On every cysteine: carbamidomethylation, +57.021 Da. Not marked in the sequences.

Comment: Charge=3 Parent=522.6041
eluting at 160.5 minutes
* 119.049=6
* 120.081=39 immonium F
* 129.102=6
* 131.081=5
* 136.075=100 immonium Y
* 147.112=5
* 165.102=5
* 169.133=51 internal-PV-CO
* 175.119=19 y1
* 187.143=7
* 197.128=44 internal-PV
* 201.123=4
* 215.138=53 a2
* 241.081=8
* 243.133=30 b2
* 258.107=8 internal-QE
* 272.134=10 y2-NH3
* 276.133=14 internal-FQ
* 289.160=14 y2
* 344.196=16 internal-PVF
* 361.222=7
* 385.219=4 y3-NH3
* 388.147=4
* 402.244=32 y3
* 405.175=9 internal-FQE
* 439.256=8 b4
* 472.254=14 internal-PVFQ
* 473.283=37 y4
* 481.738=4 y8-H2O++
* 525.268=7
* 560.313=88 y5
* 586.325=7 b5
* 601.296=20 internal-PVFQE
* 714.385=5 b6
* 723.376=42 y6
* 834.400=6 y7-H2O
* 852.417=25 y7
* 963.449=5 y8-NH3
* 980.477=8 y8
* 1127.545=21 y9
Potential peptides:
- LEPVFQEYSALNR - 99%
Mods: none
Mass error: +1.2 ppm
From protein: Apolipoprotein A-Ia (apoa1a, O42363)
Residues: 139-151
Neutral mass: 1564.790 Da
Residues the ladder does not order: L1-E2, P3-V4

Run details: The sample originates from Danio rerio. Sample conditions: material: whole brain homogenate. The protein sample was treated with trypsin for digestion. Spectra from Q Exactive.